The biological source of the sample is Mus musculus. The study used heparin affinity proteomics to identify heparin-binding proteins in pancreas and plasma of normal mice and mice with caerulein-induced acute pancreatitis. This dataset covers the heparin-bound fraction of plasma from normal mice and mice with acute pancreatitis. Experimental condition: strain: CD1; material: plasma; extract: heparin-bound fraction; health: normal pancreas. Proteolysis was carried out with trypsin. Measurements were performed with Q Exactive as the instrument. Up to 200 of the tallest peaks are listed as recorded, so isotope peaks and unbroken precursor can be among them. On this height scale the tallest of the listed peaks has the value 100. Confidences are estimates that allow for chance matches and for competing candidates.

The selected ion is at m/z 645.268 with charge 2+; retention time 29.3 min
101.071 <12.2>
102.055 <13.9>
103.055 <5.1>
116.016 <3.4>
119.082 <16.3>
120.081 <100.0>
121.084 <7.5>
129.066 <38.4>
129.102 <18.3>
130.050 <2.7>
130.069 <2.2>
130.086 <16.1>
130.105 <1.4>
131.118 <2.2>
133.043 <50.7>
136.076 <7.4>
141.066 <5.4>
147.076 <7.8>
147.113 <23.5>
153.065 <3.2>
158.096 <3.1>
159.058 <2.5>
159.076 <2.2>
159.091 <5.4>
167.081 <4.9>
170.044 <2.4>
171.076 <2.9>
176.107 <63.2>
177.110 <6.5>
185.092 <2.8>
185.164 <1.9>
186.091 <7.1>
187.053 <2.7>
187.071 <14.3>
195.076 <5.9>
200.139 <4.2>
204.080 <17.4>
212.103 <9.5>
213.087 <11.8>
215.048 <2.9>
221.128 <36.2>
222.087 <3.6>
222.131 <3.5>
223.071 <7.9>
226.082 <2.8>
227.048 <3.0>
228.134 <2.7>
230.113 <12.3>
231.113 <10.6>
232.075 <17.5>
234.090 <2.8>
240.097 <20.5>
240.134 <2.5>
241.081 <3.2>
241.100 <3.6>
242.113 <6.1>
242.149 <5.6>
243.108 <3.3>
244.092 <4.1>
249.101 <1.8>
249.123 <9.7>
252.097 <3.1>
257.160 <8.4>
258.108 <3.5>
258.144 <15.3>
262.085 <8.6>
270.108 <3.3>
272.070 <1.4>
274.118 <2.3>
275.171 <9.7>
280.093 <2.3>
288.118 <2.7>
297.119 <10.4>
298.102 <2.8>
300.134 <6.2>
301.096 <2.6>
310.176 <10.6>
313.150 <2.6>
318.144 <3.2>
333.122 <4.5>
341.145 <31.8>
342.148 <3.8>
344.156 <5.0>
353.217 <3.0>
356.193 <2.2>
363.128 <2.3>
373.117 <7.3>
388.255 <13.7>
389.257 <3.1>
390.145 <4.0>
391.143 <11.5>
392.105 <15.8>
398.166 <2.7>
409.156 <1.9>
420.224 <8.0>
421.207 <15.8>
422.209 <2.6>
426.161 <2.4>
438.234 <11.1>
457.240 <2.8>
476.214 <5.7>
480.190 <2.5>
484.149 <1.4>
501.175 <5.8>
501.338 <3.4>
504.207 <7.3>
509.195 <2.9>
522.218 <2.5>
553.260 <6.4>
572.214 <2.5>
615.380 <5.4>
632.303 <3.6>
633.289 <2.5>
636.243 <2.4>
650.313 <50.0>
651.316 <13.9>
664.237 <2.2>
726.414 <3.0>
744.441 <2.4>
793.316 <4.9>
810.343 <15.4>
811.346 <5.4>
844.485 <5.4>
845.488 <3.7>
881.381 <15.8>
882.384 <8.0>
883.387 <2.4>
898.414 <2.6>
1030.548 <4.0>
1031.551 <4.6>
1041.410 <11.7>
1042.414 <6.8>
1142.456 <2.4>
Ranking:
  FTC[Carbamidomethyl]AC[Carbamidomethyl]PDQYK, probability 0.99
Elemental formula: C55H80N14O18S2 | Theoretical neutral mass: 1288.5216 Da | Backbone bonds with an ion: 9 of 9 | Protein: Factor VII-activating protease (Habp2, Q8K0D2) | Residues: 172-181 | Observed mass: 1288.521 Da
Matched peaks:
  120.081 immonium F
  133.043 immonium C(cam)
  650.313 y5
  221.128 a2
  341.145 int PDQ
  147.113 y1
  129.102 y1-18
  130.086 y1-17
  881.381 y7
  392.105 int C[Carbamidomethyl]AC[Carbamidomethyl]
  421.207 y3-17
  810.343 y6
  651.316 y5 iso1
  101.071 immonium Q
  1041.410 y8
  391.143 b3-18
  438.234 y3
  231.113 b2-18
  310.176 y2
  249.123 b2
  420.224 y3-18
  882.384 y7 iso1
  121.084 immonium F iso1
  136.076 immonium Y
  373.117 int C[Carbamidomethyl]PD
  504.207 int PDQY
  1042.414 y8 iso1
  553.260 y4
  501.175 int C[Carbamidomethyl]PDQ
  811.346 y6 iso1
  793.316 y6-17
  333.122 int TC[Carbamidomethyl]A
  342.148 int PDQ iso1
  632.303 y5-18
  222.131 a2 iso1
  422.209 y3-17 iso1
  633.289 y5-17
  480.190 b4
  1142.456 y9
  883.387 y7 iso2
  409.156 b3
Further peaks fit a co-eluting peptide: EQGETQNILQK [z=2] - b2 258.108, y2 275.171, y3 388.255, y4 501.338, y5 615.380, y7 844.485, y9 1030.548